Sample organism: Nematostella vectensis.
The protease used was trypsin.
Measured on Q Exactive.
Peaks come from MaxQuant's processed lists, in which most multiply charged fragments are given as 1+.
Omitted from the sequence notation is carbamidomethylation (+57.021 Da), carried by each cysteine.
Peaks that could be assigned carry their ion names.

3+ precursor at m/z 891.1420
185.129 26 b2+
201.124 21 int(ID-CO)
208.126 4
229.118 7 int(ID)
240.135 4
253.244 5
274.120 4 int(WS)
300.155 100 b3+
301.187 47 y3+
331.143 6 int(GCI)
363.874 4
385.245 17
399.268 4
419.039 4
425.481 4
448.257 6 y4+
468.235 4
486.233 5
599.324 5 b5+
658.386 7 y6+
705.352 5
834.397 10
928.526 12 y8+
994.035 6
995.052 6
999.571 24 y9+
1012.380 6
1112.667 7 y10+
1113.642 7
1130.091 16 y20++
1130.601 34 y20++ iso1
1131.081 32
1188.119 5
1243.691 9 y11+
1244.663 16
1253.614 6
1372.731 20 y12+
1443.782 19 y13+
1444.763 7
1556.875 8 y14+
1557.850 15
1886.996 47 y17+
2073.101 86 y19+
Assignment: AIDIWSVGCILAEMLANRPLFPGK
Match confidence: 0.99
PTMs: only the fixed ones; Chemical formula: C122H195N31O32S2; Precursor error: +0.6 ppm; Share of listed intensity explained: 74%; Bonds covered: 15 of 23; Protein match: Mitogen-activated protein kinase (NEMVEDRAFT_v1g116697, A7SFQ0); Position in protein: 204-227; Taxon: Nematostella vectensis